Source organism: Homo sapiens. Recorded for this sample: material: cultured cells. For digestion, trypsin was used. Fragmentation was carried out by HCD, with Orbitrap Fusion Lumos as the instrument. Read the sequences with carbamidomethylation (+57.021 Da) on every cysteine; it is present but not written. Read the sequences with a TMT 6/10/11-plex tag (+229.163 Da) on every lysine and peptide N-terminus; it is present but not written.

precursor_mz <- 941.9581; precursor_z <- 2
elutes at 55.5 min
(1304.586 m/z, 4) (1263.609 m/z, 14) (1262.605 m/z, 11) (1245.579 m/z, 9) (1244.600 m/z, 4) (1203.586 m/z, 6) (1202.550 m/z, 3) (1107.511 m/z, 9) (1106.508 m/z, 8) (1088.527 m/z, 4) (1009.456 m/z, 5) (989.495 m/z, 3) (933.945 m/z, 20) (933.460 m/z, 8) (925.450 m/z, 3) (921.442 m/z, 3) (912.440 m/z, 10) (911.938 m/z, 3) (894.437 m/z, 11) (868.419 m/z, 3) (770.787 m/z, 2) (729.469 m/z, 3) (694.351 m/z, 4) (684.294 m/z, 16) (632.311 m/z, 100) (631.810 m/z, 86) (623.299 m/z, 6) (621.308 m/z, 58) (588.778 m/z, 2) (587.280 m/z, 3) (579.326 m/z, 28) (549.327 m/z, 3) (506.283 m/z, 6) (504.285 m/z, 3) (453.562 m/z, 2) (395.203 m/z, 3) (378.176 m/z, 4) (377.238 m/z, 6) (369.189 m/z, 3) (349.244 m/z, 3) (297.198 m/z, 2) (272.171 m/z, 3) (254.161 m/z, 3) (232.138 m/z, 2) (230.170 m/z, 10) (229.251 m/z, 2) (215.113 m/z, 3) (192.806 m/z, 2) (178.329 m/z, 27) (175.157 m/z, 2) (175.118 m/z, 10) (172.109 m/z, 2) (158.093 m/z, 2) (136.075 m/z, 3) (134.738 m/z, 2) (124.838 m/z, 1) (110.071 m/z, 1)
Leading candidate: FEDPRDAEDAIYGR [99%]
Elemental formula: C79[13C]4H124N21[15N]O28
Calculated monoisotopic mass: 1881.9060 Da
Precursor mass error: -2.3 ppm
Share of listed intensity explained: 76%
Bond coverage: 10 of 13
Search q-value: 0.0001
Measured neutral mass: 1881.902 Da
Order not fixed by the main ion series: P4-R5, A7-E8, A10-I11
Fragment annotation: 136.075 = imm(Y), 158.093 = y1-NH3, 175.118 = y1, 215.113 = y2-NH3, 230.170 = intact tag, 232.138 = y2, 254.161 = internal PR, 349.244 = a1, 369.189 = internal DPR, 377.238 = b1, 378.176 = y3-NH3, 395.203 = y3, 506.283 = b2, 579.326 = y5, 621.308 = b3, 623.299 = y11-NH3 2+, 631.810 = y11 2+, 632.311 = y11 2+ iso1, 684.294 = internal PRDAED, 694.351 = y6, 894.437 = y8, 933.460 = precursor-NH3 2+, 989.495 = b6, 1009.456 = y9, 1244.600 = y11-H2O, 1245.579 = y11-NH3, 1262.605 = y11, 1263.609 = y11 iso1, 1304.586 = b9